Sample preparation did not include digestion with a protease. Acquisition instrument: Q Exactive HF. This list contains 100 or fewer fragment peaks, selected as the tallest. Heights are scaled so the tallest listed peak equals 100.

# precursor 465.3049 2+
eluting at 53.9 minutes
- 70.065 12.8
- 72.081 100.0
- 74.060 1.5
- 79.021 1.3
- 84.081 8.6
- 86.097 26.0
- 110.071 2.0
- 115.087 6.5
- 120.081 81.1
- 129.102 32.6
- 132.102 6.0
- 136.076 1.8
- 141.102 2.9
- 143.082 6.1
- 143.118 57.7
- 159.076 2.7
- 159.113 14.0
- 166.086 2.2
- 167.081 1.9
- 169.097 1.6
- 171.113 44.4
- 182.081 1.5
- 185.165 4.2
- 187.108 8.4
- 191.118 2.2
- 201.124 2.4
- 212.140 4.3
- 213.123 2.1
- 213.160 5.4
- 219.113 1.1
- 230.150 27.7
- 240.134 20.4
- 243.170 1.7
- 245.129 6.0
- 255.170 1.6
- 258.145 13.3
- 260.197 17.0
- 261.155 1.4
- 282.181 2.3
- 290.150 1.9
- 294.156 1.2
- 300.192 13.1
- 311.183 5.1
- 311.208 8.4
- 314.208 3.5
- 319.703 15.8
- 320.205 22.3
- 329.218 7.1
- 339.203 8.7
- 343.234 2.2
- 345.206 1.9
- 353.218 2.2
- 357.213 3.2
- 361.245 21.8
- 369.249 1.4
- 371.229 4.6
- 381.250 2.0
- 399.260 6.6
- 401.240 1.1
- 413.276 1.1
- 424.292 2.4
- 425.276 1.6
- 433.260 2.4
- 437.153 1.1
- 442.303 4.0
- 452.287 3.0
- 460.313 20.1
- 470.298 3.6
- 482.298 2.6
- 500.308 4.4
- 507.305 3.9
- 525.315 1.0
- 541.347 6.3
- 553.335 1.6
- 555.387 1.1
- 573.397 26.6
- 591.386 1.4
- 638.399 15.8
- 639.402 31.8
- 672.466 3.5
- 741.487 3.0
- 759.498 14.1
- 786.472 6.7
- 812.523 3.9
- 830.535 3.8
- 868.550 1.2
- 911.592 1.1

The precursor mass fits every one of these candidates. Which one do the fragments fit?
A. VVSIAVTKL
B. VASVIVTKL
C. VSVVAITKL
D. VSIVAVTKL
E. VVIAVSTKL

(B)

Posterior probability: 99%
Ion assignments: 72.081 imm V, 143.118 a2, 171.113 b2, 230.150 a3, 573.397 y5, 86.097 imm L/I, 361.245 y3, 240.134 b3-H2O, 460.313 y4, 260.197 y2, 759.498 y7, 159.113 int. SV-CO, 258.145 b3, 300.192 int. SVI, 339.203 b4-H2O, 84.081 imm K-NH3, 187.108 int. SV, 329.218 a4, 399.260 int. SVIV, 132.102 y1, 213.160 int. VI, 371.229 int. ASVI, 185.165 int. VI-CO, 442.303 y4-H2O, 812.523 y8-H2O, 830.535 y8, 470.298 b5, 314.208 int. IVT, 672.466 y6, 357.213 b4, 452.287 b5-H2O, 741.487 y7-H2O, 159.076 int. AS, 201.124 int. VT, 282.181 int. SVI-H2O, 343.234 y3-H2O, 243.170 y2-NH3, 169.097 int. SV-H2O, 74.060 imm T, 413.276 int. VIVT, 555.387 y5-H2O